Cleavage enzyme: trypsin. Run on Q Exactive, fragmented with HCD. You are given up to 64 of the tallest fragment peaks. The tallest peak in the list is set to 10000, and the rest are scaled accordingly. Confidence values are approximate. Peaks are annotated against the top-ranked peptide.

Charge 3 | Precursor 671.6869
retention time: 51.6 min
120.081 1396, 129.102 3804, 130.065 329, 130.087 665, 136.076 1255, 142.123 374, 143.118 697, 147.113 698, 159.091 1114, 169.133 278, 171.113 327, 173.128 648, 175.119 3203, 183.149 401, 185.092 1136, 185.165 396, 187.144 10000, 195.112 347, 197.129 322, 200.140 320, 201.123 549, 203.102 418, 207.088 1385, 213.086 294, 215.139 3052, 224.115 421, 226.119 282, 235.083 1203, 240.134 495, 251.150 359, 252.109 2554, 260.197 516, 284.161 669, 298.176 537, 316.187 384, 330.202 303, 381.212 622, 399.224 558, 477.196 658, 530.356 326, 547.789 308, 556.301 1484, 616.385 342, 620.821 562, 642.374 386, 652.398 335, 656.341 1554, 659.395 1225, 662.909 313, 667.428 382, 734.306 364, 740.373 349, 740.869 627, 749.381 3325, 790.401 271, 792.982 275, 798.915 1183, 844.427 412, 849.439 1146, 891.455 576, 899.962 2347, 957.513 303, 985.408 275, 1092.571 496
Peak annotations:
Imm-W 159.091
TV-CO internal 173.128
y1 175.119
TT-H2O internal 185.092
a2 187.144
b2-H2O 197.129
AK internal 200.140
TV internal 201.123
TT internal 203.102
b2 215.139
HL internal 251.150
b3-H2O 298.176
b3 316.187
y5(2+) 330.202
b4-H2O 399.224
y4 530.356
y9-NH3(2+) 547.789
y9(2+) 556.301
y10(2+) 620.821
y5-NH3 642.374
y11(2+) 656.341
y5 659.395
y12-H2O(2+) 740.373
y12-NH3(2+) 740.869
y12(2+) 749.381
y13-NH3(2+) 790.401
y13(2+) 798.915
y7-NH3 844.427
y14(2+) 849.439
y15-NH3(2+) 891.455
y15(2+) 899.962
y8-NH3 957.513
Candidates:
- TLTTVWAEHLSDEAKRR (prob. 99%)
PTMs: none | Elemental formula: C87H141N27O28 | Theoretical neutral mass: 2012.0439 Da | Bond coverage: 10 of 16 | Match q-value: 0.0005 | Neutral mass: 2012.039 Da